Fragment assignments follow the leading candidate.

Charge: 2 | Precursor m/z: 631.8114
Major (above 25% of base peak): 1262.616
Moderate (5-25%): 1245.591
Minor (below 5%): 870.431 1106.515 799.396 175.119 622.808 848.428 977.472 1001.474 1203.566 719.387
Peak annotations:
175.119,y1
719.387,y7
848.428,y8
977.472,y9
1106.515,y10
799.396,b7
870.431,b8
1001.474,b9
622.808,prec-18^2
1262.616,prec
Plausible peptides: {"REEELAAAMSR": "highly likely, 90%"}
Mods: none; Backbone bonds with an ion: 8 of 10; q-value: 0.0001; Source protein: Myosin heavy chain, non-muscle isoform X1 (LOC113492215, A0A7E5VAS2); Position in protein: 1085-1095; Order not fixed by the main ion series: L5-A7

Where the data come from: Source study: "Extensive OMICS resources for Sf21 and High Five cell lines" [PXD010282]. Species in the dataset: Spodoptera frugiperda and Trichoplusia ni. Recorded for this sample: strain: High Five; material: cells; extract: tryptic peptides, high pH reversed-phase prefractionated; method: MaxQuant Andromeda peak list, HCD FTMS. Digested with trypsin. Where isotope peaks gave a fragment's charge, it was converted to its singly charged m/z.